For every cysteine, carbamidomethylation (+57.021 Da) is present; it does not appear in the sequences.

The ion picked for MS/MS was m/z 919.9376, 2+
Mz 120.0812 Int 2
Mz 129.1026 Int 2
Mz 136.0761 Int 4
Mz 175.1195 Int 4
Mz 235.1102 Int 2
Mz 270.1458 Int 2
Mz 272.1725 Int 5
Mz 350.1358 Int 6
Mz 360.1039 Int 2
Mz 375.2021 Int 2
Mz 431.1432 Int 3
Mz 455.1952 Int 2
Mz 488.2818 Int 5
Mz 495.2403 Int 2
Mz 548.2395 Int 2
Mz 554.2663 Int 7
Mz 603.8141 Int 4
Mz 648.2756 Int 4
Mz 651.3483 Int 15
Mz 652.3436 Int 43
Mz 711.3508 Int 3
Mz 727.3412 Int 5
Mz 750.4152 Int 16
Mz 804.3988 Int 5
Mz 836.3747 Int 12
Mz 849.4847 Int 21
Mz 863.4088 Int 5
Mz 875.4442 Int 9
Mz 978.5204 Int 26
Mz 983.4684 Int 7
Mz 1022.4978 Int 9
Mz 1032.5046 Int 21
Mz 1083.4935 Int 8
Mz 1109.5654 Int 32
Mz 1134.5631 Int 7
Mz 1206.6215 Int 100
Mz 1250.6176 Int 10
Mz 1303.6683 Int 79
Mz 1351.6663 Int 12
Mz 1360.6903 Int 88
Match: YADEGPPMEVVYLAER
Posterior probability: 0.99
Not ruled out: n/a
Molecular formula: C82H123N19O27S
Explained intensity: 77%
Cleavages seen: 13 of 15
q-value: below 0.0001
Stretches of unproven order: Y1-A2, A14-E15
Assignments: imm Y = 136.0761, y1 = 175.1195, b2 = 235.1102, b3 = 350.1358, y3 = 375.2021, internal PPME = 455.1952, y4 = 488.2818, internal PPMEV = 554.2663, y10++ = 603.8141, y5 = 651.3483, y11++ = 652.3436, y6 = 750.4152, y7 = 849.4847, y8 = 978.5204, y9 = 1109.5654, y10 = 1206.6215, y11 = 1303.6683, y12 = 1360.6903

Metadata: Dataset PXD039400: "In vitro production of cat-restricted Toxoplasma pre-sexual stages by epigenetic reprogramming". Species in the dataset: Homo sapiens and Toxoplasma gondii RH. Sample conditions: strain: RH AP2XII-1 mAID / AP2XI-2 mAID; material: infected human foreskin fibroblast cells; genotype: AP2XII-1 and AP2XI-2 conditional double knockdown (auxin-inducible degron); treatment: indole-3-acetic acid (AP2 depletion); time: 48 h; medium: DMEM with 10% fetal bovine serum. The sample was digested using trypsin. The spectra were recorded on Q Exactive HF.